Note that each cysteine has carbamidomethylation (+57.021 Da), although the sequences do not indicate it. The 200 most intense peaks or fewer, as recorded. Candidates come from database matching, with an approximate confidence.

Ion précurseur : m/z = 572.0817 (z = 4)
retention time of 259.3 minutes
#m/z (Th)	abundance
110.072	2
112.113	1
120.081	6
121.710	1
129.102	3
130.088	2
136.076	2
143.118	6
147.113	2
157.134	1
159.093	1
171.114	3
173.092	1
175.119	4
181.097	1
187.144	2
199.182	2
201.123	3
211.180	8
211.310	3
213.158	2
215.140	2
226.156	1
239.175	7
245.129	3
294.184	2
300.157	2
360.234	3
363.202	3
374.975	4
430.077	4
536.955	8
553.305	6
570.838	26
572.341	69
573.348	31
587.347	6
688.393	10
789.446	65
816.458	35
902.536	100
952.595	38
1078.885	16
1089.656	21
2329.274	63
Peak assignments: 147.113: y(1) | 294.184: y(2) | 952.595: y(8) | 1089.656: y(9) | 816.458: y(14) 2+ | 171.114: b(2) | 300.157: b(3) | 129.102: y(1)-H2O | 130.088: y(1)-NH3 | 143.118: a(2) | 110.072: imm. H | 120.081: imm. F
Assignment: GLEALGILDDAKHPLVVHLFK
Match probability: 90%
Other contenders: n/a
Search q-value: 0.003; Source protein: E3 UFM1-protein ligase 1 homolog, related (BN1205_053080, V4ZCB3); Position in protein: 537-557; Taxon: Toxoplasma gondii; Neutral mass: 2284.298 Da

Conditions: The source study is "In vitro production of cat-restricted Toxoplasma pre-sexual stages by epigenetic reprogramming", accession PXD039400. The study's record names Homo sapiens and Toxoplasma gondii RH. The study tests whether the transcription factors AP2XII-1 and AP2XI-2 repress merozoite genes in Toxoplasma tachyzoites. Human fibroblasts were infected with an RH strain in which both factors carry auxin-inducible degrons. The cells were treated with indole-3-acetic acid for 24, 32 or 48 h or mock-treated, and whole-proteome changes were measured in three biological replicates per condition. Conditions of this sample: strain: RH AP2XII-1 mAID / AP2XI-2 mAID; material: infected human foreskin fibroblast cells; genotype: AP2XII-1 and AP2XI-2 conditional double knockdown (auxin-inducible degron); treatment: indole-3-acetic acid (AP2 depletion); time: 48 h; medium: DMEM with 10% fetal bovine serum. Proteolysis: trypsin. These spectra were measured on Q Exactive HF.